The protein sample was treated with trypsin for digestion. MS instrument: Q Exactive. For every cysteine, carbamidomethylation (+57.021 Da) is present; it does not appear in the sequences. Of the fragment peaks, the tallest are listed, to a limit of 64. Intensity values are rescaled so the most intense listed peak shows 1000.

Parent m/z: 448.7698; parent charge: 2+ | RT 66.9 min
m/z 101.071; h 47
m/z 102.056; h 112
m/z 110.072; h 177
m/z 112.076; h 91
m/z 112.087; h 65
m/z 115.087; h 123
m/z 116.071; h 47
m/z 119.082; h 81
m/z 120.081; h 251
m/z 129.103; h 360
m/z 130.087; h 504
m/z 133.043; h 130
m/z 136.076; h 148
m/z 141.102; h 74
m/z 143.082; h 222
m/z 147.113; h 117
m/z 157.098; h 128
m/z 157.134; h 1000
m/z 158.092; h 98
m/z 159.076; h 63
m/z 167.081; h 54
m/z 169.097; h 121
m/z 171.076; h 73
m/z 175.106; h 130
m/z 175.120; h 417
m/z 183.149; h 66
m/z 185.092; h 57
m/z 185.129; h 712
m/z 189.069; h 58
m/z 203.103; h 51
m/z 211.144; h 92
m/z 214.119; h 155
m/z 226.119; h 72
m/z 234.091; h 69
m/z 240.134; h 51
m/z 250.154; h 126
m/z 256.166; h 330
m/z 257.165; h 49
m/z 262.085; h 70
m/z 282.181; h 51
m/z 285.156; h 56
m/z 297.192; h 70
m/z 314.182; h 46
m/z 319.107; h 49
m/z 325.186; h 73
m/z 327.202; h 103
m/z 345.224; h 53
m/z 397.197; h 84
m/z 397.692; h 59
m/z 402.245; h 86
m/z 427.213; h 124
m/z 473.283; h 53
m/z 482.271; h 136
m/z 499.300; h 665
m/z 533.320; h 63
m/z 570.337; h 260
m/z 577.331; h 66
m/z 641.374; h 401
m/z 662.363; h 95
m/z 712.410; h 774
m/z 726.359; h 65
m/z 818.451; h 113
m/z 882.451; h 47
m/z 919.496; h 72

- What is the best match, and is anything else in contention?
  ALAAAPAGVR
ID confidence: 0.99
Also possible: none

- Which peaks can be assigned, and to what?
  m/z 175.12: y1
m/z 402.25: y4
m/z 499.30: y5
m/z 250.15: y5^2
m/z 570.34: y6
m/z 641.37: y7
m/z 712.41: y8
m/z 185.13: b2
m/z 256.17: b3
m/z 327.20: b4
m/z 158.09: y1-17
m/z 314.18: y3-17
m/z 482.27: y5-17
m/z 157.13: a2
m/z 115.09: AA-28 internal
m/z 129.10: GV-28 internal
m/z 141.10: AP-28 internal
m/z 143.08: AA internal
m/z 157.10: GV internal
m/z 169.10: AP internal
m/z 214.12: AAA internal
m/z 226.12: PAG internal
m/z 240.13: AAP internal
m/z 325.19: PAGV internal
m/z 112.09: Imm-R-17

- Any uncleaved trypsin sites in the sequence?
  None.